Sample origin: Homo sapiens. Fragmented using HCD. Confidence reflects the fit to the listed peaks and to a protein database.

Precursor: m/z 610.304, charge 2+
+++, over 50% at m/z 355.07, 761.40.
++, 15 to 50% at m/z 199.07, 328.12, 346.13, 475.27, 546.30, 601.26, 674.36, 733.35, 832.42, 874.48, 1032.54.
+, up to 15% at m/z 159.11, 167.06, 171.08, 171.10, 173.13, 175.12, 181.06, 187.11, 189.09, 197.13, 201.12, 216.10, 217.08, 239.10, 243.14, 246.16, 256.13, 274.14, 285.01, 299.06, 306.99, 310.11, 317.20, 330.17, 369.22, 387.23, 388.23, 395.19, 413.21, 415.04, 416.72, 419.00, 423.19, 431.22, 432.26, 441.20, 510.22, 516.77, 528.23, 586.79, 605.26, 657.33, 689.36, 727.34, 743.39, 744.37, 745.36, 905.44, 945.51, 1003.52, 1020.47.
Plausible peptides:
1) ESELSQASAAAR: 0.99
Formula: C48H82N16O21 | Theoretical neutral mass: 1218.5840 Da | Protein match: RNA-binding protein 4 (RBM4, Q9BWF3) | Protein positions: 330-341 | Taxon: Homo sapiens | Observed mass: 1218.593 Da | Residues the ladder does not order: E1-S2
Matched peaks: 175.12 y1; 246.16 y2; 317.20 y3; 388.23 y4; 475.27 y5; 546.30 y6; 674.36 y7; 761.40 y8; 874.48 y9; 1003.52 y10; 217.08 b2; 346.13 b3; 657.33 y7-17; 743.39 y8-18; 744.37 y8-17; 199.07 b2-18; 328.12 b3-18; 441.20 b4-18; 528.23 b5-18; 189.09 a2; 173.13 int(LS-28); 201.12 int(LS); 216.10 int(SQ); 243.14 int(EL); 330.17 int(SEL)